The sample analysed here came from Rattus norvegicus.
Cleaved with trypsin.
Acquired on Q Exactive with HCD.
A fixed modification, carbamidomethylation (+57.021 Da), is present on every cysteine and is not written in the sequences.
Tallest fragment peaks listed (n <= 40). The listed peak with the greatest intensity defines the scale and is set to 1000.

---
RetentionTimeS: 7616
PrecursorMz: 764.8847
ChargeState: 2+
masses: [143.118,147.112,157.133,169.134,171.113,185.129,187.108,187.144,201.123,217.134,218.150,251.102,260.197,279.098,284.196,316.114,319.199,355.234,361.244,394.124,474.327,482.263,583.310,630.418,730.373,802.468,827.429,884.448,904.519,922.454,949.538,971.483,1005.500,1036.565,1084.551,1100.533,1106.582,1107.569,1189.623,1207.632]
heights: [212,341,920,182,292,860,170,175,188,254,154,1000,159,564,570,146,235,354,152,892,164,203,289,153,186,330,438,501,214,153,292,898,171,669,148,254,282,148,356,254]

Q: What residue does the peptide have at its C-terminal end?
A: Lysine, symbol K.

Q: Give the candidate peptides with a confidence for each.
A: DYDVSFGDGVLTIK, good, 90%

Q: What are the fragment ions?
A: {"251.10": "a2", "394.12": "b3", "1036.57": "y10", "279.10": "b2", "147.11": "y1", "802.47": "y8", "949.54": "y9", "474.33": "y4", "260.20": "y2", "630.42": "y6", "361.24": "y3"}

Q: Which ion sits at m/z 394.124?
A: The identity of the m/z 394.124 peak is b3: the first 3 residues (DYD), charge 1+.